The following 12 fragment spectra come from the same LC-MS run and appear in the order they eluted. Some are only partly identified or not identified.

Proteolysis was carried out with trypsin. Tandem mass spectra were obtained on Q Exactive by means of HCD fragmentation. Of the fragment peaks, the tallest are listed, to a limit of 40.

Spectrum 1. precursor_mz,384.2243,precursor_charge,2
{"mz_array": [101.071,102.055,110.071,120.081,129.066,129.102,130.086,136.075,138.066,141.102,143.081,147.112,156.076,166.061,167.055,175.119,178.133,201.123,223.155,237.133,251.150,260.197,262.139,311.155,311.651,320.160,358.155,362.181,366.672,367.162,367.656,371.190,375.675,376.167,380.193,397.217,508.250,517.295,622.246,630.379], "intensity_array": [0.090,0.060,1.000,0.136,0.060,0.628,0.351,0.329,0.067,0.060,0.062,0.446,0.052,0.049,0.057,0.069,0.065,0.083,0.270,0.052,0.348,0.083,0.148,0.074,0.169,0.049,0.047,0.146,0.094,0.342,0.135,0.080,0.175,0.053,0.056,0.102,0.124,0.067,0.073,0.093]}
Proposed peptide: HIADIAK
Confidence in the match: tentative, 40%
Other possibilities: other - tentative, 60%
Fragment assignments: 147.112 -> y1 | 517.295 -> y5 | 630.379 -> y6 | 251.150 -> b2 | 129.102 -> y1-H2O | 130.086 -> y1-NH3 | 201.123 -> y2-NH3 | 223.155 -> a2 | 371.190 -> int. ADIA | 110.071 -> imm H

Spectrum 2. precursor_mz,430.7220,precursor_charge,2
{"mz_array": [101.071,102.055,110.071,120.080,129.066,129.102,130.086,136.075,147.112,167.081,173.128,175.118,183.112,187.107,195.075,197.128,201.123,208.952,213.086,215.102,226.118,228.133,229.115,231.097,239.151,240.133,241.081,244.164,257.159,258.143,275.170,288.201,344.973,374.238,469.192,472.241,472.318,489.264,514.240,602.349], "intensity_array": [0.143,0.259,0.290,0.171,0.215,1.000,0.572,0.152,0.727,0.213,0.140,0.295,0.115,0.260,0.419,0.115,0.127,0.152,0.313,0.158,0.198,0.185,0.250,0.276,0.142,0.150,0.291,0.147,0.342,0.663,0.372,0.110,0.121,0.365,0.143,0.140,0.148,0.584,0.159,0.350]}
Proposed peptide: EELDVQK
Confidence in the match: good, 95%
Cleavages seen: 5 of 6 | Order not fixed by the main ion series: none
Fragment assignments: 147.112 -> y1 | 275.170 -> y2 | 374.238 -> y3 | 489.264 -> y4 | 602.349 -> y5 | 129.102 -> y1-H2O | 130.086 -> y1-NH3 | 257.159 -> y2-H2O | 258.143 -> y2-NH3 | 472.241 -> y4-NH3 | 241.081 -> b2-H2O | 469.192 -> b4-H2O | 102.055 -> a1 | 231.097 -> a2 | 187.107 -> int. DV-CO | 201.123 -> int. LD-CO | 215.102 -> int. DV | 228.133 -> int. VQ | 229.115 -> int. LD | 101.071 -> imm Q

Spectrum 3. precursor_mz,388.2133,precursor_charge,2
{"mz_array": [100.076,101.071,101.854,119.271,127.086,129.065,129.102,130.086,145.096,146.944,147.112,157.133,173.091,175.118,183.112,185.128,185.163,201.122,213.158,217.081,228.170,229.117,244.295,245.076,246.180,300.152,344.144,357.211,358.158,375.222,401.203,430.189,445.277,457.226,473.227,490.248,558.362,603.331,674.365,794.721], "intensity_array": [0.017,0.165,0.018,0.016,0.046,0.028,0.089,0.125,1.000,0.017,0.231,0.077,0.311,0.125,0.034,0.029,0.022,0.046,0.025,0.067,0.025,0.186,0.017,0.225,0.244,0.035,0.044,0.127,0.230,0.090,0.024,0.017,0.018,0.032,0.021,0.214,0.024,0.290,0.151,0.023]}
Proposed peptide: ATLDDIK
Confidence in the match: tentative, 50%
Other possibilities: other - tentative, 50%
Fragment assignments: 147.112 -> y1 | 375.222 -> y3 | 490.248 -> y4 | 603.331 -> y5 | 173.091 -> b2 | 401.203 -> b4 | 129.102 -> y1-H2O | 130.086 -> y1-NH3 | 357.211 -> y3-H2O | 473.227 -> y4-NH3 | 145.096 -> a2 | 201.122 -> int. LD-CO | 229.117 -> int. LD | 344.144 -> int. LDD | 457.226 -> int. LDDI

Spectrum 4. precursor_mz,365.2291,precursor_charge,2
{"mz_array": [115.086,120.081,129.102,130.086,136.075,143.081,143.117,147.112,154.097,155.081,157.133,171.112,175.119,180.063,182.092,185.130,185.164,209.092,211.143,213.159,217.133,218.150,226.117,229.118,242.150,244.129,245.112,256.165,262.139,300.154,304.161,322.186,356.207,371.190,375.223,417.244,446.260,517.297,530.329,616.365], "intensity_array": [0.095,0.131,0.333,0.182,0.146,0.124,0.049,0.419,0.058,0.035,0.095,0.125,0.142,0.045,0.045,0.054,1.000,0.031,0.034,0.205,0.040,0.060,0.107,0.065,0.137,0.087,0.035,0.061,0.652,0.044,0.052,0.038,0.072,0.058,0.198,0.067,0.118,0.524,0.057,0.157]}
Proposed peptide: IVAAIDK
Confidence in the match: good, 95%
Cleavages seen: 6 of 6 | Order not fixed by the main ion series: none
Fragment assignments: 147.112 -> y1 | 262.139 -> y2 | 375.223 -> y3 | 446.260 -> y4 | 517.297 -> y5 | 616.365 -> y6 | 213.159 -> b2 | 129.102 -> y1-H2O | 130.086 -> y1-NH3 | 244.129 -> y2-H2O | 245.112 -> y2-NH3 | 185.164 -> a2 | 115.086 -> int. AA-CO | 143.081 -> int. AA | 143.117 -> int. VA-CO | 171.112 -> int. VA | 229.118 -> int. ID | 242.150 -> int. VAA | 256.165 -> int. AAI | 300.154 -> int. AID | 371.190 -> int. AAID

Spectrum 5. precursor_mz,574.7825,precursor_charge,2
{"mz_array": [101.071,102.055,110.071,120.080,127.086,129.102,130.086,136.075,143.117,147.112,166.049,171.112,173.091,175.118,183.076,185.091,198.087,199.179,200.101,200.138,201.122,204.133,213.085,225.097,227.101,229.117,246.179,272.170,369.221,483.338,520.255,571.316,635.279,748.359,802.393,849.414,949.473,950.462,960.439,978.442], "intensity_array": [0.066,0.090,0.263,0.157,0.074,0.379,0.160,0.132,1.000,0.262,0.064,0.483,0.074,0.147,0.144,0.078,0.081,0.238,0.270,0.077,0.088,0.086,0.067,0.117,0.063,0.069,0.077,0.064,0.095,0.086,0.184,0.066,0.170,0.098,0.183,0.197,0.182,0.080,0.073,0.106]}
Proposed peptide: AVETLDNC(cam)VK
Confidence in the match: firm, 99%
Cleavages seen: 7 of 9 | Order not fixed by the main ion series: A1-V2, N7-C8
Fragment assignments: 147.112 -> y1 | 246.179 -> y2 | 520.255 -> y4 | 635.279 -> y5 | 748.359 -> y6 | 849.414 -> y7 | 978.442 -> y8 | 171.112 -> b2 | 129.102 -> y1-H2O | 130.086 -> y1-NH3 | 960.439 -> y8-H2O | 143.117 -> a2 | 201.122 -> int. VE-CO | 229.117 -> int. VE | 102.055 -> imm E

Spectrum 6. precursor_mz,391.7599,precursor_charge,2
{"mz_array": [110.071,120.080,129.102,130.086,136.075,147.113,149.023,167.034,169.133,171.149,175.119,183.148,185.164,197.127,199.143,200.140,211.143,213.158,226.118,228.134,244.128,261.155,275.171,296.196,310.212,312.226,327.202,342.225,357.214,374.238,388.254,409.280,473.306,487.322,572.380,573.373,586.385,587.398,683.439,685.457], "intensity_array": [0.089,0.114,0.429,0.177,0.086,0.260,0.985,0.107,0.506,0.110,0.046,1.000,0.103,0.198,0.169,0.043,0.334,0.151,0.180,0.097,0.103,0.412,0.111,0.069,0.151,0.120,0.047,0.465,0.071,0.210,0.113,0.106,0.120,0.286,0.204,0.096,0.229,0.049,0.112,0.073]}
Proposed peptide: PVVIINK
Confidence in the match: good, 90%
Cleavages seen: 6 of 6 | Order not fixed by the main ion series: none
Fragment assignments: 147.113 -> y1 | 261.155 -> y2 | 374.238 -> y3 | 487.322 -> y4 | 586.385 -> y5 | 685.457 -> y6 | 197.127 -> b2 | 296.196 -> b3 | 409.280 -> b4 | 129.102 -> y1-H2O | 130.086 -> y1-NH3 | 244.128 -> y2-NH3 | 357.214 -> y3-NH3 | 169.133 -> a2 | 312.226 -> int. VVI

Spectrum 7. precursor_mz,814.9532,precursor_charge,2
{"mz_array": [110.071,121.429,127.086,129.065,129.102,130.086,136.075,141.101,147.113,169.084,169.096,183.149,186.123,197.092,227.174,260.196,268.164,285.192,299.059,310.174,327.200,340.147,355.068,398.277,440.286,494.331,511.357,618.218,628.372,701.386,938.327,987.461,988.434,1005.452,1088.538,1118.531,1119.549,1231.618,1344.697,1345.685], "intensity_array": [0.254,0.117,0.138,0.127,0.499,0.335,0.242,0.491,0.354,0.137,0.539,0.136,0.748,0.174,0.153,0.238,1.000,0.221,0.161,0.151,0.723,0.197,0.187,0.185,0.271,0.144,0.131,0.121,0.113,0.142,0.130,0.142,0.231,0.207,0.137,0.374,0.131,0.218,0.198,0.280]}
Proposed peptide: none found

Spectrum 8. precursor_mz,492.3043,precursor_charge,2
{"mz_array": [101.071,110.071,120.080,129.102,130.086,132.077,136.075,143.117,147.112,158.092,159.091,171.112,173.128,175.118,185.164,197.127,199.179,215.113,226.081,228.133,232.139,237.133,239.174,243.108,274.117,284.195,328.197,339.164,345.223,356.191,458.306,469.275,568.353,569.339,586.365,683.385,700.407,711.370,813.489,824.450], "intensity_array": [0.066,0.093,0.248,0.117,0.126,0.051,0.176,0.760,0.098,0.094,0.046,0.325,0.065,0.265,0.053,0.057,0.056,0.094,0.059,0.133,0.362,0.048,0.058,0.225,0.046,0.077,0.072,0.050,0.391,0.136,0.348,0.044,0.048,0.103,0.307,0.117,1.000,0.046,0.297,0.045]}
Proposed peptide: LGLNLQGLR
Confidence in the match: fair, 65%
Other possibilities: LGLNQLGLR - speculative, 20%; other - speculative, 15%
Two adjacent residues could be the other way round.
Fragment assignments for the first candidate: 175.118 -> y1 | 345.223 -> y3 | 586.365 -> y5 | 700.407 -> y6 | 813.489 -> y7 | 171.112 -> b2 | 284.195 -> b3 | 158.092 -> y1-NH3 | 328.197 -> y3-NH3 | 569.339 -> y5-NH3 | 683.385 -> y6-NH3 | 143.117 -> a2 | 228.133 -> int. LN | 356.191 -> int. NLQ | 469.275 -> int. LNLQ | 101.071 -> imm Q

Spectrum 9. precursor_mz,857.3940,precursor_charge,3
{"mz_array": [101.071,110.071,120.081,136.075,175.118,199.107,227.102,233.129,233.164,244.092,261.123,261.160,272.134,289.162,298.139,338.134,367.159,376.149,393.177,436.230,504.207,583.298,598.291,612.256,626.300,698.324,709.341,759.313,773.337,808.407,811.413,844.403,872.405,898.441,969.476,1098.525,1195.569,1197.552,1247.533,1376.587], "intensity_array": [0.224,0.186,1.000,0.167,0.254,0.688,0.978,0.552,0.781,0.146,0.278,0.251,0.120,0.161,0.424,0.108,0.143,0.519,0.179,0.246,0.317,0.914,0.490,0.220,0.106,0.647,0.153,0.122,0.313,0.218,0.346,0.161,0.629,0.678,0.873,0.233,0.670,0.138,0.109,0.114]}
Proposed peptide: no reliable match

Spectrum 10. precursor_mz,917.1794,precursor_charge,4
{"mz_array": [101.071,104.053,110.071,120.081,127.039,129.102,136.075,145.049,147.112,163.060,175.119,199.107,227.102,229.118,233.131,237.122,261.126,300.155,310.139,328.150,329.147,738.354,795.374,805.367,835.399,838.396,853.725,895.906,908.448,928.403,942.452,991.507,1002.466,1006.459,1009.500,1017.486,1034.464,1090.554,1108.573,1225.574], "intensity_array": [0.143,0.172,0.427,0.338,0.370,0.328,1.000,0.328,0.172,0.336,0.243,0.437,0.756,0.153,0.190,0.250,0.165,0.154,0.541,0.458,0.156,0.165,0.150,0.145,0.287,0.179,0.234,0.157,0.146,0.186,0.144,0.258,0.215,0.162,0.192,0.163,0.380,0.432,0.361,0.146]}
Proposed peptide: MGELGLHGITVPETYGGVDMGYVAHM(ox)VAMEEISR
Confidence in the match: tentative, 40%
Other possibilities: MGELGLHGITVPETYGGVDM(ox)GYVAHMVAMEEISR - speculative, 15%; other - tentative, 45%
Positional isomers that this scan does not fully resolve.
Fragment assignments for the first candidate: 175.119 -> y1 | 835.399 -> y7 | 1034.464 -> y19^2 | 738.354 -> b7 | 795.374 -> b8 | 908.448 -> b9 | 1009.500 -> b10 | 1108.573 -> b11 | 1002.466 -> y19-CH4SO^2 | 991.507 -> b10-H2O | 1090.554 -> b11-H2O | 300.155 -> int. GEL | 310.139 -> int. PET-H2O | 328.150 -> int. PET | 104.053 -> imm M | 110.071 -> imm H | 136.075 -> imm Y

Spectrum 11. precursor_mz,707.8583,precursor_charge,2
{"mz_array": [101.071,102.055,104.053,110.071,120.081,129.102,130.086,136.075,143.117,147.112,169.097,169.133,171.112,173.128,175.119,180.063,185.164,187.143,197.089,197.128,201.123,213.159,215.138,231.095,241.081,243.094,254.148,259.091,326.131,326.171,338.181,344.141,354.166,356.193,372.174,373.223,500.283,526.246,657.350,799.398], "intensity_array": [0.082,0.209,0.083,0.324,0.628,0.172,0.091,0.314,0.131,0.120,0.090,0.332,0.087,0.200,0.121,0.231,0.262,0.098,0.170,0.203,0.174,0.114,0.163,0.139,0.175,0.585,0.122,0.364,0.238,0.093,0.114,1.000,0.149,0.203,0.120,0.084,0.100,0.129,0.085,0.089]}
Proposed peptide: no confident match

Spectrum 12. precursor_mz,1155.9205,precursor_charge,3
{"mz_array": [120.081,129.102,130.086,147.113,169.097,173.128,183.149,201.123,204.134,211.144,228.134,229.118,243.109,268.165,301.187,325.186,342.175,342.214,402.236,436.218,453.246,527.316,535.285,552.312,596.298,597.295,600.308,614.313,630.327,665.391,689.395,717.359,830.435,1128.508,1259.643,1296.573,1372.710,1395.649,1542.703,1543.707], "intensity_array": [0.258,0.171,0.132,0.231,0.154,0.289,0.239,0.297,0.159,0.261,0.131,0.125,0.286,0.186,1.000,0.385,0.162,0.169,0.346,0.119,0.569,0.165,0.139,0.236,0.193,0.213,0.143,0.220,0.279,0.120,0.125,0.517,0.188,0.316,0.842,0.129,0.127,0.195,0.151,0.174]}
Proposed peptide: VFDSTAQHGGQPAVFPLNQVIPGWTEGLQLMK
Confidence in the match: tentative, 60%
Other possibilities: other - tentative, 40%
Fragment assignments: 147.113 -> y1 | 689.395 -> y6 | 1259.643 -> y11 | 630.327 -> y11^2 | 1372.710 -> y12 | 1128.508 -> b11 | 1296.573 -> b13 | 1395.649 -> b14 | 1542.703 -> b15 | 129.102 -> y1-H2O | 130.086 -> y1-NH3 | 243.109 -> int. GGQ | 268.165 -> int. PAV | 325.186 -> int. PLN | 342.175 -> int. NQV | 453.246 -> int. PLNQ | 552.312 -> int. PLNQV | 665.391 -> int. PLNQVI | 120.081 -> imm F | 1543.707 -> b15 iso1